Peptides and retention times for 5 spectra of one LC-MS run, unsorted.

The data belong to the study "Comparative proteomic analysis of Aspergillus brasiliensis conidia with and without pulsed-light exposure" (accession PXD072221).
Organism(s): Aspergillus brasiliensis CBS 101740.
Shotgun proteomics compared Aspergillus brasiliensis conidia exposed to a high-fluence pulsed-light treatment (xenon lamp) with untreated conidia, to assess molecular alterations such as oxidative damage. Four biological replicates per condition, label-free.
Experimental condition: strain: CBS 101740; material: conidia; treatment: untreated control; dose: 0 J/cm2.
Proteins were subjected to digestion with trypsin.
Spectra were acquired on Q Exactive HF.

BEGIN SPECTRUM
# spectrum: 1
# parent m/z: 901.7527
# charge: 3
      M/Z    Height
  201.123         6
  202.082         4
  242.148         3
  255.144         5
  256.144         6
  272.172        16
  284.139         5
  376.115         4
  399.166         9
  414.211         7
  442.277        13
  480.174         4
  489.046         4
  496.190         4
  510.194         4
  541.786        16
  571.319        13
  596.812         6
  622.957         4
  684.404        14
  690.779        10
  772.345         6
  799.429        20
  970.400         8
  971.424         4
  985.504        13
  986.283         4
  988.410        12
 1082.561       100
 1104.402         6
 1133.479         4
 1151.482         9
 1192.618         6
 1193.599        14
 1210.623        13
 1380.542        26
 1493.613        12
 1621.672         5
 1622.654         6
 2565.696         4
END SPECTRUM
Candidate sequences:
1. YIHGWDESYNDIQPWDIEGLPR (high, 99%)
Peak assignments: {"int. IQ": 242.148, "y2-NH3": 255.144, "int. PW-CO": 256.144, "y2": 272.172, "int. PW": 284.139, "int. PWD": 399.166, "b3": 414.211, "y4": 442.277, "int. SYND": 480.174, "int. HGWD": 496.190, "y9++": 541.786, "y5": 571.319, "y10-H2O++": 596.812, "y6": 684.404, "b11++": 690.779, "b6": 772.345, "y7": 799.429, "b8-H2O": 970.400, "y8": 985.504, "b8": 988.410, "y9": 1082.561, "b9-H2O": 1133.479, "b9": 1151.482, "y10-H2O": 1192.618, "y10-NH3": 1193.599, "y10": 1210.623, "b11": 1380.542, "b12": 1493.613, "b13": 1621.672}
Retention time: 79.1 min

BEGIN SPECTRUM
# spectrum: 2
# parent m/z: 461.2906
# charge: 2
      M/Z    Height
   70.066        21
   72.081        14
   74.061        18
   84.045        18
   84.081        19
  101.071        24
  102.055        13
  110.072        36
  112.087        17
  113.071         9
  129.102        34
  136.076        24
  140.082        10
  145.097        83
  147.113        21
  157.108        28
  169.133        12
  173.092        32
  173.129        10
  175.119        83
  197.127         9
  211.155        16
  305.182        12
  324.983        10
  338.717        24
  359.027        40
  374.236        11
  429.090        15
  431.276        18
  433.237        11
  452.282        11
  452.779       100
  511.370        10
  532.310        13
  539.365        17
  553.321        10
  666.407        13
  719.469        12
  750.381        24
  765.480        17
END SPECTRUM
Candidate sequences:
1. RVIGIHAR (high, 99%)
Peak assignments: {"Imm-V": 72.081, "Imm-H": 110.072, "Imm-R-NH3": 112.087, "y1-H2O": 157.108, "y1": 175.119, "b6++": 338.717, "b7++": 374.236, "parent-H2O++": 452.282, "parent-NH3++": 452.779, "a5": 511.370, "b5": 539.365, "y5": 553.321, "y6": 666.407, "y7": 765.480}
Retention time: 7.3 min

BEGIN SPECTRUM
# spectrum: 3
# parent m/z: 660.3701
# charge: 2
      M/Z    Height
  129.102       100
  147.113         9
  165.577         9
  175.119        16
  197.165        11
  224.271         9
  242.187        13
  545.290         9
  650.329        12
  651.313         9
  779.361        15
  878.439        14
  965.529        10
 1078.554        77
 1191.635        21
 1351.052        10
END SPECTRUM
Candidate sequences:
1. KISLVEEQFAR (high, 99%)
Peak assignments: {"y1": 175.119, "b2": 242.187, "y5": 650.329, "y6": 779.361, "y7": 878.439, "y9": 1078.554, "y10": 1191.635}
Retention time: 36.4 min

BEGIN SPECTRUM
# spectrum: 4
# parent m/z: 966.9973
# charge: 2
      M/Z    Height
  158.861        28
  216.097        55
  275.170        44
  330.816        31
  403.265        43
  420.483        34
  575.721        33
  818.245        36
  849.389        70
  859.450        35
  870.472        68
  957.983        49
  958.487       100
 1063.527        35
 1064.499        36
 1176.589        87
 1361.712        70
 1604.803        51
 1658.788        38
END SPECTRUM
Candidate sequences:
1. NTINEGKLTISDEDKQK (high, 99%)
Peak assignments: {"b2": 216.097, "y2": 275.170, "y3": 403.265, "y7": 849.389, "y15++": 859.450, "b8": 870.472, "parent-H2O++": 957.983, "parent-NH3++": 958.487, "y9": 1063.527, "y10": 1176.589, "y12": 1361.712, "y14": 1604.803}
Retention time: 19.1 min

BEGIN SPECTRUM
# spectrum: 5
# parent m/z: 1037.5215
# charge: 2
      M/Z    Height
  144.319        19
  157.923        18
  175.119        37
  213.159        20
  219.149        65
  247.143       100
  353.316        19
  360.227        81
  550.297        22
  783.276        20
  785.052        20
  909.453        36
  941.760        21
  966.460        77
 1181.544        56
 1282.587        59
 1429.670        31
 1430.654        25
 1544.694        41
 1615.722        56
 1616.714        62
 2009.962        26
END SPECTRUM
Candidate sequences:
1. FVIVADFTSQGPFDDIFR (high, 99%)
Peak assignments: {"y1": 175.119, "int. VI": 213.159, "a2": 219.149, "b2": 247.143, "b3": 360.227, "y4": 550.297, "y7": 909.453, "y8": 966.460, "y10": 1181.544, "y11": 1282.587, "y12": 1429.670, "y13": 1544.694, "y14": 1615.722, "y14 13C": 1616.714}
Retention time: 86.9 min